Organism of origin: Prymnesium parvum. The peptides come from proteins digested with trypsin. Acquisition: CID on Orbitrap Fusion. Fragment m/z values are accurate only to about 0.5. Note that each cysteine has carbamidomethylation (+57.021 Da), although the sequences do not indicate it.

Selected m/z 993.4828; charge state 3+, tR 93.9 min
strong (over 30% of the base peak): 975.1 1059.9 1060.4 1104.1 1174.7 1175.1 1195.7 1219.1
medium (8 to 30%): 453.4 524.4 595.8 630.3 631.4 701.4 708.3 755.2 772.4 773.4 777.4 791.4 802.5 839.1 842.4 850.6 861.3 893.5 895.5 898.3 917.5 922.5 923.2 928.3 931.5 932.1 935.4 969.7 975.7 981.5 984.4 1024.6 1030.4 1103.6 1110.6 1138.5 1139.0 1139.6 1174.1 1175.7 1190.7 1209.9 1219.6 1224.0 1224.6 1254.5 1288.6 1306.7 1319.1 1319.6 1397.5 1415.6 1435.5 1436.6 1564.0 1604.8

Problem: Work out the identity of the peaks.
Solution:
y7: 893.5
y13²⁺: 708.3
y14²⁺: 772.4
y17²⁺: 975.1
y18²⁺: 1024.6
y19²⁺: 1059.9
y20²⁺: 1110.6
y22²⁺: 1219.1
y24²⁺: 1319.6
b9: 931.5
b10: 1030.4
b12: 1306.7
b14: 1564.0
b4-H2O: 453.4
b5-H2O: 524.4
b16-H2O²⁺: 850.6
y10 or y21²⁺: 1190.7

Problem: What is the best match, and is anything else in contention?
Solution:
* EVIEAGCTAVYLEKPGAPTVAELEEM[+15.9949]R: confident, 98%

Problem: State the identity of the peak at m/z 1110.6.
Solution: The signal at m/z 1110.6 is annotated y20²⁺: the last 20 residues (TAVYLEKPGAPTVAELEEMR), charge 2+.

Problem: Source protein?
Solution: Gfo/Idh/MocA-like oxidoreductase N-terminal domain-containing protein (AB1Y20_000186, A0AB34K8N8), residues 139 to 165.

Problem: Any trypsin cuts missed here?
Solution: No missed cleavages.

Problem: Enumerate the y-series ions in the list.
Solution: y7, y13, y14, y17, y18, y19, y20, y22 and y24.